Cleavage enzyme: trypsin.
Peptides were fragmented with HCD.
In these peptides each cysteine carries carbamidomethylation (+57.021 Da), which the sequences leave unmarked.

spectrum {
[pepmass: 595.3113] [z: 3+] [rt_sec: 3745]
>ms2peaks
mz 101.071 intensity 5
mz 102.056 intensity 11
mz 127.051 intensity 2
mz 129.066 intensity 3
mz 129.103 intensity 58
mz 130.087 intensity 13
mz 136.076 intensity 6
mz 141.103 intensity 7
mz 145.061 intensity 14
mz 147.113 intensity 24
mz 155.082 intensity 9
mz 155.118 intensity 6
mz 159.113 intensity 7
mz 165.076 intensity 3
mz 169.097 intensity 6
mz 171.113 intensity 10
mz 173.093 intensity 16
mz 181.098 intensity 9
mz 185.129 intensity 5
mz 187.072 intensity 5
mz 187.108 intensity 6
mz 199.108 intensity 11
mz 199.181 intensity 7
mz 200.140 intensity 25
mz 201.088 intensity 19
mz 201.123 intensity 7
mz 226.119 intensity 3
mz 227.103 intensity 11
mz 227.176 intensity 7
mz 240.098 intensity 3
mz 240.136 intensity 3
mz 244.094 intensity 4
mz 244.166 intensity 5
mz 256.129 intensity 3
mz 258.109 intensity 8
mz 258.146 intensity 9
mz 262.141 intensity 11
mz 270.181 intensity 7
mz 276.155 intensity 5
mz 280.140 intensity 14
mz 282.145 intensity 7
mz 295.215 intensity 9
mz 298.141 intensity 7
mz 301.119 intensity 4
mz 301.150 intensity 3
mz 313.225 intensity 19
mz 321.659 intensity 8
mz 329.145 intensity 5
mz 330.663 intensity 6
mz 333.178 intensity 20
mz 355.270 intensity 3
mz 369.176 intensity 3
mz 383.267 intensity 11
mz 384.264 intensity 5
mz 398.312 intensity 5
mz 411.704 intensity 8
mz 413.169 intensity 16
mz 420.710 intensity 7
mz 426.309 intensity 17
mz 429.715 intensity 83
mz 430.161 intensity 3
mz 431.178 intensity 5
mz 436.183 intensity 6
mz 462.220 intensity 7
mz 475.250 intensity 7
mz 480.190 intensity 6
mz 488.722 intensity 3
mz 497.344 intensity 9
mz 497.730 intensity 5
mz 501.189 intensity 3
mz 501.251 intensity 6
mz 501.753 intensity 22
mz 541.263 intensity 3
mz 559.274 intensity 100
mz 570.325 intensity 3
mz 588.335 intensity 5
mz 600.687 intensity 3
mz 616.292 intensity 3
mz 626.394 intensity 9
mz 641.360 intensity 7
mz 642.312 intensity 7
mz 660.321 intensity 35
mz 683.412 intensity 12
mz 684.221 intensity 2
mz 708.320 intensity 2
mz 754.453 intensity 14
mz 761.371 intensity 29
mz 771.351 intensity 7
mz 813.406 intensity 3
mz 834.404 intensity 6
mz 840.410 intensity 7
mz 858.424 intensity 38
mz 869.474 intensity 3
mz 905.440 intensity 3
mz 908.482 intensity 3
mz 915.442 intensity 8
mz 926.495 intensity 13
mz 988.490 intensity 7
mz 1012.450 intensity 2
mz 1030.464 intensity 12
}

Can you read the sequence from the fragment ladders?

With a charge of 3+, the precursor at m/z 595.3113 amounts to 1782.912 Da as a neutral molecule.

y ions, from the C-terminus, starting at water plus a proton (19.018):
y1 147.113: +128.095 = K
y2 262.141: +115.028 = D
y3 333.178: +71.037 = A
y4 462.220: +129.042 = E
y5 559.274: +97.054 = P
y6 660.321: +101.047 = T
y7 761.371: +101.050 = T
y8 858.424: +97.053 = P
y9 915.442: +57.018 = G
y10 1030.464: +115.022 = a gap consistent with D
Step from the last y ion to MH+: 753.46 = a stretch of undetermined residues

b ladder as read from the N-terminus, with a proton (1.007) as the base:
b2 200.140: +199.133 = a gap that fits A + K (order open)
b3 313.225: +113.085 = L/I
b4 426.309: +113.084 = L/I
b5 497.344: +71.035 = A
b6 626.394: +129.050 = E
b7 683.412: +57.018 = G
b8 754.453: +71.041 = A
b9 869.474: +115.021 = a gap consistent with D
b10 926.495: +57.021 = G

These singly charged ions give only part of the sequence: <199.133>LLAEGA<115.021>GPTTPEADK. Read L as L or I.

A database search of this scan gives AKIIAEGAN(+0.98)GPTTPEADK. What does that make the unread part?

199.133: AK, 199.132 by calculation
115.021: N(+0.98), 115.027 by calculation
The peptide's calculated mass is 1782.900 Da.

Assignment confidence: high, 99%
Assignments:
101.071 → internal GA-CO
102.056 → E immonium
129.066 → internal GA
129.103 → y1-H2O
130.087 → y1-NH3
147.113 → y1
155.082 → internal GP
171.113 → internal PT-CO
173.093 → internal AE-CO
181.098 → internal PT-H2O
185.129 → internal IA
187.072 → internal EG
199.108 → internal PT
199.181 → internal II-CO
200.140 → b2
201.088 → internal AE
227.103 → internal PE
227.176 → internal II
240.098 → internal AEG-H2O
244.094 → internal GAN(+0.98)
256.129 → internal GPT
258.109 → internal AEG
262.141 → y2
280.140 → y5^2
295.215 → b3-H2O
298.141 → internal PEA
313.225 → b3
321.659 → y6-H2O^2
329.145 → internal AEGA
330.663 → y6^2
333.178 → y3
355.270 → internal KII
398.312 → a4
413.169 → internal PEAD
420.710 → y8-H2O^2
426.309 → b4
429.715 → y8^2
462.220 → y4
497.344 → b5
541.263 → y5-H2O
559.274 → y5
626.394 → b6
642.312 → y6-H2O
660.321 → y6
683.412 → b7
754.453 → b8
761.371 → y7
840.410 → y8-H2O
858.424 → y8
869.474 → b9
908.482 → b10-H2O
915.442 → y9
926.495 → b10
1030.464 → y10